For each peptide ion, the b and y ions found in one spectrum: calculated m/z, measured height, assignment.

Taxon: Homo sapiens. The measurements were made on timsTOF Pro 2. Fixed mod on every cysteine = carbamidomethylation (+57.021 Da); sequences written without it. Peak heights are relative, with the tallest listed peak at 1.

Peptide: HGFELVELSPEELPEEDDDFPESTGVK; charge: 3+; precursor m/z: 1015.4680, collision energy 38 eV
```
303.203:0.688 y3
342.156:0.516 b3
404.250:0.369 y4
463.243:0.414 b8++
471.199:0.490 b4
491.282:0.172 y5
506.759:0.592 b9++
555.285:0.586 b10++
584.283:0.401 b5
620.325:0.159 y6
669.788:0.363 y12++
683.351:0.293 b6
684.328:0.694 b12++
717.378:0.439 y7
740.870:0.401 b13++
782.836:1.000 y14++
789.396:0.446 b14++
812.394:0.299 b7
839.378:0.350 y15++
864.446:0.357 y8
903.899:0.427 y16++
925.478:0.573 b8
979.473:0.178 y9
1012.510:0.548 b9
1016.947:0.140 y18++
1060.463:0.363 y19++
1090.979:0.439 b19++
1117.005:0.490 y20++
1164.513:0.274 b20++
1181.526:0.268 y21++
1209.527:0.178 y11
1238.605:0.306 b11
1367.648:0.217 b12
1480.732:0.172 b13
1564.665:0.172 y14
1677.749:0.331 y15
```

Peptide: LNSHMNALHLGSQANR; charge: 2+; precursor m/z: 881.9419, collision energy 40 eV
```
488.258:0.738 y4
583.266:0.476 b5
632.311:0.301 y6
697.309:0.767 b6
745.395:0.583 y7
768.346:0.417 b7
882.454:1.000 y8
995.538:0.612 y9
1066.575:0.087 y10
1180.618:0.612 y11
```

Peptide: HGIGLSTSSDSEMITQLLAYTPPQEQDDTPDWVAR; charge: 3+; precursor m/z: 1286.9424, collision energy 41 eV
```
246.156:0.515 y2
345.224:0.462 y3
743.383:0.258 y6
753.389:0.099 b8
758.851:0.424 b15++
822.880:0.720 b16++
827.379:0.841 y14++
844.431:0.432 y7
877.903:0.455 y15++
879.422:0.606 b17++
935.964:0.811 b18++
959.434:0.477 y16++
959.458:0.515 y8
971.483:0.371 b19++
994.953:0.311 y17++
1053.015:0.235 b20++
1103.538:1.000 b21++
1108.037:0.136 y19++
1152.065:0.326 b22++
1172.066:0.576 y20++
1222.590:0.402 y21++
1302.563:0.280 b13
1329.142:0.462 b25++
1393.171:0.508 b26++
1556.698:0.242 y13
1558.722:0.417 b29++
1653.750:0.273 y14
```

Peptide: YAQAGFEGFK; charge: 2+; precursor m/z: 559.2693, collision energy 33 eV
```
235.108:0.350 b2
294.181:0.550 y2
351.203:1.000 y3
363.166:0.292 b3
434.203:0.131 b4
480.245:0.388 y4
627.314:0.377 y5
684.335:0.454 y6
755.372:0.758 y7
883.431:0.327 y8
954.468:0.119 y9
```

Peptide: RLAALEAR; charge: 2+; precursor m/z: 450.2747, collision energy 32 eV
```
246.156:0.621 y2
412.267:0.985 b4
488.283:0.470 y4
525.351:0.788 b5
630.357:1.000 y6
654.393:0.803 b6
743.441:0.879 y7
```

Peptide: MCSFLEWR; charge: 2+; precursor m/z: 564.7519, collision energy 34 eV
```
292.078:0.447 b2
361.198:0.954 y2
490.241:0.211 y3
603.325:0.822 y4
750.393:1.000 y5
837.425:0.994 y6
997.456:0.559 y7
```

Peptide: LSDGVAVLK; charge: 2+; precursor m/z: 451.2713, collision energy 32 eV
```
260.197:0.223 y2
359.265:0.727 y3
373.172:0.166 b4
430.302:0.516 y4
472.240:0.201 b5
529.371:0.213 y5
543.277:0.149 b6
586.392:0.062 y6
642.346:0.194 b7
701.419:0.769 y7
788.451:1.000 y8
```

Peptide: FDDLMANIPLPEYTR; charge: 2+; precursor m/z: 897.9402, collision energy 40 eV
```
263.103:1.000 b2
276.167:0.685 y2
378.130:0.577 b3
491.214:0.622 b4
568.273:0.478 y4
622.254:0.487 b5
665.325:0.423 y5
693.291:0.396 b6
778.409:0.378 y6
807.334:0.648 b7
875.462:0.874 y7
920.418:0.496 b8
988.546:0.162 y8
1102.589:0.351 y9
1173.626:0.333 y10
1304.667:0.198 y11
```

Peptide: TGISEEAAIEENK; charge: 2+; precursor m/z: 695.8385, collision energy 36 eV
```
261.156:0.661 y2
359.193:0.627 b4
390.198:0.441 y3
488.235:0.754 b5
519.241:0.356 y4
617.278:0.186 b6
632.325:0.720 y5
688.315:0.525 b7
703.362:0.517 y6
759.352:0.085 b8
774.399:0.627 y7
872.436:0.347 b9
903.442:0.568 y8
1032.484:1.000 y9
1119.516:0.229 y10
1232.600:0.288 y11
```

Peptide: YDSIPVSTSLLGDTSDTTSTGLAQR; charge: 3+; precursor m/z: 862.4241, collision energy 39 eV
```
279.098:0.324 b2
366.130:0.543 b3
374.215:0.676 y3
479.214:0.312 b4
487.299:0.578 y4
525.265:0.491 y10++
544.320:0.815 y5
576.266:0.277 b5
645.368:0.306 y6
705.329:0.445 y14++
732.400:1.000 y7
761.871:0.405 y15++
833.448:0.994 y8
861.929:0.520 y17++
863.415:0.410 b8
934.495:0.254 y9
1049.522:0.295 y10
1054.029:0.405 y21++
1136.554:0.324 y11
1348.663:0.133 b13
1449.711:0.347 b14
```

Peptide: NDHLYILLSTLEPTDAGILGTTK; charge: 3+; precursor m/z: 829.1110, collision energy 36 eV
```
349.208:0.751 y3
367.136:0.425 b3
406.230:0.529 y4
435.229:0.510 b7++
480.220:0.359 b4
491.771:0.464 b8++
519.314:0.621 y5
535.287:0.320 b9++
537.295:0.536 y11++
585.811:0.471 b10++
601.817:0.235 y12++
632.398:0.281 y6
642.353:0.529 b11++
643.283:0.751 b5
689.419:0.830 y7
706.875:0.392 b12++
756.367:0.954 b6
760.456:0.203 y8
863.438:0.196 b15++
869.452:0.444 b7
875.483:0.314 y9
927.468:0.386 b17++
976.531:0.327 y10
982.536:0.588 b8
1040.552:0.418 b19++
1069.568:0.458 b9
1073.584:1.000 y11
1170.615:0.177 b10
1202.626:0.261 y12
1283.699:0.399 b11
1412.742:0.118 b12
1416.758:0.274 y14
1503.790:0.346 y15
```